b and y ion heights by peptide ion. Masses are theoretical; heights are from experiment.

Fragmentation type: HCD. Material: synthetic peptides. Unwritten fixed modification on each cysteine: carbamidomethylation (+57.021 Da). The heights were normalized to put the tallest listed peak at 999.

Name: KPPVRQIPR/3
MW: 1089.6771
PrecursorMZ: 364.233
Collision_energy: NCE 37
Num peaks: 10
175.119 280 y1+
226.155 30 b2+
272.172 220 y2+
335.211 50 y5++
384.746 50 y6++
385.256 80 y3+
433.272 999 y7++
481.798 789 y8++
513.314 170 y4+
865.537 30 y7+

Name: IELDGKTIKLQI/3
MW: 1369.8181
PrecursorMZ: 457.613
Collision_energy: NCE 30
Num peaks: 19
132.102 355 y1+
243.134 973 b2+
260.160 171 y2+
356.218 79 b3+
373.245 79 y3+
450.797 355 y8++
471.245 39 b4+
499.798 131 b9++
501.340 237 y4+
508.311 434 y9++
556.340 210 b10++
564.853 828 y10++
614.424 158 y5+
620.369 447 b11++
629.374 999 y11++
715.471 289 y6+
900.588 79 y8+
998.588 145 b9+
1015.615 118 y9+

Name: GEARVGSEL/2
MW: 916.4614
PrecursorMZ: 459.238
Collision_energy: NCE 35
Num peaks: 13
132.102 929 y1+
187.071 360 b2+
258.108 40 b3+
261.145 30 y2+
348.177 10 y3+
414.210 400 b4+
504.266 20 y5+
513.278 110 b5+
570.299 270 b6+
657.331 519 b7+
660.367 150 y6+
731.405 809 y7+
786.374 999 b8+

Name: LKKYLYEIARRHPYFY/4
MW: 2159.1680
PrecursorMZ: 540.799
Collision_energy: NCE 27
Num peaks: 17
182.081 999 y1+
242.186 250 b2+
323.718 250 b5++
329.150 250 y2+
405.250 250 b6++
505.589 125 y11+++
524.644 125 b12+++
533.345 250 b4+
555.286 125 y8++
611.349 624 b14+++
611.828 500 y9++
640.337 624 y14+++
660.372 874 b15+++
676.349 999 y10++
683.035 999 y15+++
757.881 749 y11++
895.954 250 y13++

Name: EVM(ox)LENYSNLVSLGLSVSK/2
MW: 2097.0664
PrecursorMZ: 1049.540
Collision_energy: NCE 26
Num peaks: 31
147.113 40 y1+
229.118 20 b2+
234.145 240 y2+
333.213 100 y3+
376.154 290 b3+
420.245 370 y4+
489.238 140 b4+
533.329 80 y5+
590.351 599 y6+
618.280 200 b5+
703.435 190 y7+
732.323 90 b6+
790.467 999 y8+
861.967 30 y16++
889.535 380 y9+
895.387 220 b7+
935.485 200 y17++
982.419 40 b8+
985.019 20 y18++
1002.619 140 y10+
1096.462 30 b9+
1116.662 210 y11+
1203.694 579 y12+
1209.546 150 b10+
1308.614 150 b11+
1366.758 280 y13+
1395.646 10 b12+
1480.801 420 y14+
1508.730 30 b13+
1609.843 170 y15+
1722.927 70 y16+

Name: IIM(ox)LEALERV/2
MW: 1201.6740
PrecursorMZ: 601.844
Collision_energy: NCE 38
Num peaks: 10
227.175 357 b2+
274.187 190 y2+
374.211 333 b3+
403.230 119 y3+
516.314 155 y4+
587.351 630 y5+
716.394 738 y6+
829.478 999 y7+
976.513 380 y8+
1089.597 24 y9+

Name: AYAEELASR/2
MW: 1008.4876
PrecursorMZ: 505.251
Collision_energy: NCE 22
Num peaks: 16
175.119 20 y1+
235.108 599 b2+
262.151 80 y2+
306.145 200 b3+
333.188 140 y3+
388.201 110 y7++
435.187 70 b4+
446.272 150 y4+
469.733 140 y8++
564.230 40 b5+
575.315 250 y5+
677.314 40 b6+
704.357 340 y6+
748.351 30 b7+
775.394 999 y7+
938.458 20 y8+

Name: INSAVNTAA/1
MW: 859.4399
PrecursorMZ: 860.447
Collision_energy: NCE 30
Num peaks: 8
228.134 402 b2+
315.166 781 b3+
376.183 92 y4+
386.203 999 b4+
485.272 390 b5+
599.315 241 b6+
700.362 80 b7+
771.400 92 b8+